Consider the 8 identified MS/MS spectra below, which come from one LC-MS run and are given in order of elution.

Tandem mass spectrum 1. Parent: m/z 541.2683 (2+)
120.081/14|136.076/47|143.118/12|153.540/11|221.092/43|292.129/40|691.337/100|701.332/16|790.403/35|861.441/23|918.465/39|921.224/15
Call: YGAVSEQTAR
Chance of being right: 90%
Elemental formula: C45H72N14O17
Mass error: +1.9 ppm
Backbone bonds with an ion: 4 of 9
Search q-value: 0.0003
Organism: Eubacterium maltosivorans
Observed mass: 1080.522 Da
Identified fragments:
immonium Y	136.08
b_2	221.09
b_3	292.13
y_6	691.34
y_7	790.40
y_8	861.44
y_9	918.47

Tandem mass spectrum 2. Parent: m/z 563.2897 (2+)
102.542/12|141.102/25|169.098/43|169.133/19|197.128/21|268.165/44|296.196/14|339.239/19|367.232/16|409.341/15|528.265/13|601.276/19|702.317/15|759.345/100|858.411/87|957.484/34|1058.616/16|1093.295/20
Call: APVVGTGMEHK
Chance of being right: 99%
Elemental formula: C48H80N14O15S
Mass error: +0.0 ppm
Backbone bonds with an ion: 5 of 10
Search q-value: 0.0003
Organism: Eubacterium maltosivorans
Observed mass: 1124.565 Da
Identified fragments:
a_2	141.10
b_2	169.10
PV-CO internal	169.13
PV internal	197.13
b_3	268.17
PVV internal	296.20
a_4	339.24
b_4	367.23
y_5	601.28
y_6	702.32
y_7	759.35
y_8	858.41
y_9	957.48

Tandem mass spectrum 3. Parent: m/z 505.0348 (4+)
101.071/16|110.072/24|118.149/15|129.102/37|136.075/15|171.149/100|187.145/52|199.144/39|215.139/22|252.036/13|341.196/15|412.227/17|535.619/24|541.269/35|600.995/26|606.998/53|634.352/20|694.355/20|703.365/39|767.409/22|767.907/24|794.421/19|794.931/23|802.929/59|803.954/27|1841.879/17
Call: VVTIAKGDRLPPTQEAGHK
Chance of being right: 90%
Elemental formula: C88H149N27O27
Mass error: -0.8 ppm
Backbone bonds with an ion: 7 of 18
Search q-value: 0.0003
Organism: Eubacterium maltosivorans
Observed mass: 2016.110 Da
Identified fragments:
immonium Q	101.07
immonium H	110.07
y_1-H2O	129.10
a_2	171.15
TI-CO internal	187.15
b_2	199.14
TI internal	215.14
y_3	341.20
y_4	412.23
y_15+++	535.62
y_5	541.27
y_17+++	607.00
y_13-H2O++	694.36
y_13++	703.37
y_14++	767.41
y_14++ isotope	767.91
y_15-NH3++	794.42
b_15-NH3++	794.93
y_15++	802.93

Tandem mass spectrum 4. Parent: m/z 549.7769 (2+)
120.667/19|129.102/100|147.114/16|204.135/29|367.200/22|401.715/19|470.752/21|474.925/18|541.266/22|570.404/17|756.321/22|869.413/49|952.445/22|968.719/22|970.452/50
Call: KTIEEMYGK
Chance of being right: 99%
Elemental formula: C48H79N11O16S
Mass error: -3.1 ppm
Backbone bonds with an ion: 6 of 8
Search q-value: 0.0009
Organism: Eubacterium maltosivorans
Observed mass: 1097.539 Da
Identified fragments:
y_1-H2O	129.10
y_1	147.11
y_2	204.14
y_3	367.20
precursor-NH3++	541.27
y_6	756.32
y_7	869.41
b_8	952.45
y_8	970.45

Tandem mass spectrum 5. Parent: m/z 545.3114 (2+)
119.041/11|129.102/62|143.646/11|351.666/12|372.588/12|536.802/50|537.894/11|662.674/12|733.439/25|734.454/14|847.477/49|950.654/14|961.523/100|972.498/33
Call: KNNGQFLLR
Chance of being right: 90%
Elemental formula: C48H80N16O13
Mass error: -0.8 ppm
Backbone bonds with an ion: 3 of 8
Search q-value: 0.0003
Organism: Eubacterium maltosivorans
Observed mass: 1088.608 Da
Identified fragments:
precursor-NH3++	536.80
y_6	733.44
y_7	847.48
y_8	961.52

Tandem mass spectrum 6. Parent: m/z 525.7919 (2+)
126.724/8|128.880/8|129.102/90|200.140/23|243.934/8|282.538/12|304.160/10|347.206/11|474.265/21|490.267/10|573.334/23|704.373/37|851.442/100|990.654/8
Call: AKFMVIGER
Chance of being right: 99%
Elemental formula: C47H79N13O12S
Mass error: +0.1 ppm
Backbone bonds with an ion: 6 of 8
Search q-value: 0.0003
Organism: Eubacterium maltosivorans
Observed mass: 1049.569 Da
Identified fragments:
b_2	200.14
y_2	304.16
b_3	347.21
y_4	474.27
y_8++	490.27
y_5	573.33
y_6	704.37
y_7	851.44

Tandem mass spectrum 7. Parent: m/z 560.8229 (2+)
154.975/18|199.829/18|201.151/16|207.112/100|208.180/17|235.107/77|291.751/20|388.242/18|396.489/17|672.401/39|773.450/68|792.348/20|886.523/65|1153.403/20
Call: SFLTGINLQK
Chance of being right: 90%
Elemental formula: C51H85N13O15
Mass error: +2.2 ppm
Backbone bonds with an ion: 3 of 9
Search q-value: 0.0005
Organism: Eubacterium maltosivorans
Observed mass: 1119.631 Da
Identified fragments:
a_2	207.11
b_2	235.11
y_6	672.40
y_7	773.45
y_8	886.52

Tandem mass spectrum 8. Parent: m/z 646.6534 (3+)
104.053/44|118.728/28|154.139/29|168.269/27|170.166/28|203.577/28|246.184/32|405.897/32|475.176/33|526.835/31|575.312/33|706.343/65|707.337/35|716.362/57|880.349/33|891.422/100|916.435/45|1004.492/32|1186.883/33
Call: KIMDVEMSLGQMVDDVK
Chance of being right: 90%
Elemental formula: C81H140N20O28S3
Mass error: +3.9 ppm
Backbone bonds with an ion: 6 of 16
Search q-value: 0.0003
Organism: Eubacterium maltosivorans
Observed mass: 1936.938 Da
Identified fragments:
immonium M	104.05
y_2	246.18
y_5	575.31
y_6	706.34
b_6	716.36
y_8	891.42
b_8-H2O	916.44
y_9	1004.49

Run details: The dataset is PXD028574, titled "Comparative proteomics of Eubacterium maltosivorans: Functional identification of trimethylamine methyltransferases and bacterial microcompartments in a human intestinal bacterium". Organism of origin: Eubacterium maltosivorans. Experimental condition: material: cells; medium: basal medium with 2.5 g/L peptone and 2.5 g/L yeast extract; treatment: carnitine; dose: 20 mM; time: late exponential phase. Protease for the digest: trypsin. The spectra come from Orbitrap Exploris 480, and fragmentation was by HCD.